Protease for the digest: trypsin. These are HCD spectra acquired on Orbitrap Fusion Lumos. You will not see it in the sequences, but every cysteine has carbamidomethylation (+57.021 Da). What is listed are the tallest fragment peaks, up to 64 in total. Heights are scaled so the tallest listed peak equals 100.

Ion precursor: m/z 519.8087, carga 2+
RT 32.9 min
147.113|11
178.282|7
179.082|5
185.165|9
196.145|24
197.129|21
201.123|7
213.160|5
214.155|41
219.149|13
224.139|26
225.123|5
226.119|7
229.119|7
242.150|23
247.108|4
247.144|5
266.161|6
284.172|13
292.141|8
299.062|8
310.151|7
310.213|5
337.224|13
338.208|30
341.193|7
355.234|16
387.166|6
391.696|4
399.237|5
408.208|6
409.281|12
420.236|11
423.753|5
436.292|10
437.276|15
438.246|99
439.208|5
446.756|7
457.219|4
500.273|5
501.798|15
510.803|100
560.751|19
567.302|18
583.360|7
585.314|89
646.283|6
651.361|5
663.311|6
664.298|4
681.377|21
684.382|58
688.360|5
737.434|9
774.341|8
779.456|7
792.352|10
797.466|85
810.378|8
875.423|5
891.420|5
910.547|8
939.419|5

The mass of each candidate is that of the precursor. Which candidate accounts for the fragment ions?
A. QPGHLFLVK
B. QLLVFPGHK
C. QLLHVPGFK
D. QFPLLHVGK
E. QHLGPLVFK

B - QLLVFPGHK. Counting the matched b and y ions gives 5 for A, 12 for B, 8 for C, 3 for D and 3 for E.

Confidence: firm, 99%
What each peak is:
510.803 → parent-H2O²⁺
438.246 → y4
585.314 → y5
797.466 → y7
684.382 → y6
214.155 → a2
338.208 → b3-NH3
224.139 → b2-H2O
242.150 → b2
355.234 → b3
437.276 → b4-NH3
284.172 → y2
337.224 → b3-H2O
219.149 → int VF-CO
420.236 → y4-H2O
147.113 → y1
436.292 → b4-H2O
185.165 → int LV-CO
737.434 → b7-H2O
292.141 → int PGH
910.547 → y8
583.360 → b5-H2O
341.193 → y3
446.756 → b8²⁺
266.161 → y2-H2O
399.237 → y7²⁺
439.208 → int FPGH
247.144 → int VF
225.123 → b2-NH3
213.160 → int LV